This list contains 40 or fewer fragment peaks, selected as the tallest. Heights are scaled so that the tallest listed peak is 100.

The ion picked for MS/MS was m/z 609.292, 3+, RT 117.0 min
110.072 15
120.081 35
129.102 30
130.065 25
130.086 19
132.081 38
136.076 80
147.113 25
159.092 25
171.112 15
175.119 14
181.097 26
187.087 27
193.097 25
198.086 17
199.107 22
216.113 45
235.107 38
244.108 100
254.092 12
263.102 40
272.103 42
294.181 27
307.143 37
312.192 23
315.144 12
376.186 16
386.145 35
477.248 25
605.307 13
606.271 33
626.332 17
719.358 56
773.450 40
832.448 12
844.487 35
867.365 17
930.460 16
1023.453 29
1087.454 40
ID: GWAPTLIGYS(+27.99)M(+15.99)QGLC(+57.02)K
Certainty: 90%
Modified residues: formylation on S10, oxidation on M11 and carbamidomethylation on C15; Elemental formula: C81H124N20O24S2; Theoretical neutral mass: 1824.8539 Da; Intensity explained: 47%; Cleavages seen: 9 of 15; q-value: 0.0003; Source protein: Solute carrier family 25 member 3 (Slc25a3, Q8VEM8); Measured neutral mass: 1824.854 Da; Stretches of unproven order: G1-W2, P4-L6, G8-Y9, S10-M11, G13-L14
Ions assigned: y1+ at 147.113, y2+ at 307.143, y4+ at 477.248, y5+ at 605.307, y7+ at 867.365, y9+ at 1087.454, b2+ at 244.108, b3+ at 315.144, b6+ at 626.332, y1-H2O+ at 129.102, y1-NH3+ at 130.086, y9-CH4SO+ at 1023.453, a2+ at 216.113, internal PTL-H2O at 294.181, internal PTL at 312.192, Imm-Y at 136.076, Imm-W at 159.092

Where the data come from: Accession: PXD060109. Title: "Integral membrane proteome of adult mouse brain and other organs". Derived from Mus musculus. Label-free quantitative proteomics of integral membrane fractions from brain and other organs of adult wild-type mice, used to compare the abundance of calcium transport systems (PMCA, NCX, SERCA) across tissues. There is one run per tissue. Protein digestion was performed with trypsin.